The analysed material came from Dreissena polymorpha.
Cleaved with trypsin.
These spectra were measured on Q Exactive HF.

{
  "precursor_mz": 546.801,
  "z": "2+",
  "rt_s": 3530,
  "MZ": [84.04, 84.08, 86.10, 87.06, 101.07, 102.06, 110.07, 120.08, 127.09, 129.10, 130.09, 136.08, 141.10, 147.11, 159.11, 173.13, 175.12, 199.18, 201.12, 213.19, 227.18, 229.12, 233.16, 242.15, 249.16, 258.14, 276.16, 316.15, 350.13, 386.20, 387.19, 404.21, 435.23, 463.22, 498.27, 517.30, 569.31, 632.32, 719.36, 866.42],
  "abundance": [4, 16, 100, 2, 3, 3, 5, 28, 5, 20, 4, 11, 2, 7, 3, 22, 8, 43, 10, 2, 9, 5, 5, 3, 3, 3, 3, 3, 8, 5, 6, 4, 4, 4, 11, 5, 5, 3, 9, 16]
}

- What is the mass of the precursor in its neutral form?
  The neutral mass is 1091.587 Da, from (m/z − 1.00728) × 2.

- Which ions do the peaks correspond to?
  86.10 -> L/I immonium, 199.18 -> a2, 120.08 -> F immonium, 129.10 -> y1-H2O, 866.42 -> y7, 84.08 -> K-NH3 immonium, 201.12 -> DI-CO internal, 227.18 -> b2, 719.36 -> y6, 350.13 -> FSD internal, 147.11 -> y1, 387.19 -> y3-NH3, 517.30 -> y4, 386.20 -> y3-H2O, 229.12 -> DI internal, 84.04 -> E-H2O immonium, 130.09 -> y1-NH3, 404.21 -> y3, 463.22 -> LFSD internal, 101.07 -> Q immonium, 276.16 -> y2, 632.32 -> y5, 102.06 -> E immonium, 316.15 -> SDI internal, 258.14 -> y2-H2O, 242.15 -> IQ internal

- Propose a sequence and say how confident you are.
  LLFSDIQEK (0.99)